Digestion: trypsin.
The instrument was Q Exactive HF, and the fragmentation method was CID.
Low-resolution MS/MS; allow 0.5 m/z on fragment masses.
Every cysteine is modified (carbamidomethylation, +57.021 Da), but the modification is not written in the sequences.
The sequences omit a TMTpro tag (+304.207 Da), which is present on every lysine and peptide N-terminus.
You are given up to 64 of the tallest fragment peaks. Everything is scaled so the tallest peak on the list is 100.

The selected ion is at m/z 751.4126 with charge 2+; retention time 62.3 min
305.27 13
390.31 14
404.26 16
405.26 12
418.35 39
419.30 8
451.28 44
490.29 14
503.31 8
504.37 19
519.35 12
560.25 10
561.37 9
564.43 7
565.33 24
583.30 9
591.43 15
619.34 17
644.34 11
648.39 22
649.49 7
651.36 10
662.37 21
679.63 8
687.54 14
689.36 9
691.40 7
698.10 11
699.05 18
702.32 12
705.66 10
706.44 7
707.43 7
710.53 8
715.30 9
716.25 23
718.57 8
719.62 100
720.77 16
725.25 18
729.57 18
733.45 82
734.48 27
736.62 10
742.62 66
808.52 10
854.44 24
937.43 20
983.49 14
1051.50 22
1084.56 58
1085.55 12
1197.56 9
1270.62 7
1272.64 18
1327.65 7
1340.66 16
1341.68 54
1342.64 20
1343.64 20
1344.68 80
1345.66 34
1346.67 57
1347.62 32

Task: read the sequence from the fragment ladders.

The neutral mass is 1500.811 Da for the 2+ precursor at m/z 751.4126.

y series, reading in from the C-terminus, initial value water plus a proton (19.018):
y1 451.28: +432.26 = K(+304.21)
y2 565.33: +114.05 = N
y4 854.44: +289.11 = possibly C(+57.02) + E
y5 983.49: +129.05 = E
y6 1084.56: +101.07 = T
From the last y ion to the whole peptide (MH+): 417.26 = L/I with the terminal +304.21

The b series is read from the N-terminus and starts from a proton (1.007):
b1 418.35: +417.34 = L/I with the terminal +304.21
b2 519.35: +101.00 = T
b3 648.39: +129.04 = E
b4 808.52: +160.13 = C(+57.02)
b5 937.43: +128.91 = E
b6 1051.50: +114.07 = N
Subtracting water and the last b ion from MH+: 432.31 = K(+304.21)

Peptide match ITECENK; calc. mass 1500.810 Da. The ladders do not distinguish L from I.

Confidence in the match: firm, 99%
Interpreted peaks: 390.31 (a1) | 418.35 (b1) | 419.30 (b1 M+1) | 451.28 (y1) | 519.35 (b2) | 565.33 (y2) | 648.39 (b3) | 649.49 (b3 M+1) | 742.62 (precursor-H2O 2+) | 808.52 (b4) | 854.44 (y4) | 937.43 (b5) | 983.49 (y5) | 1051.50 (b6) | 1084.56 (y6) | 1085.55 (y6 M+1)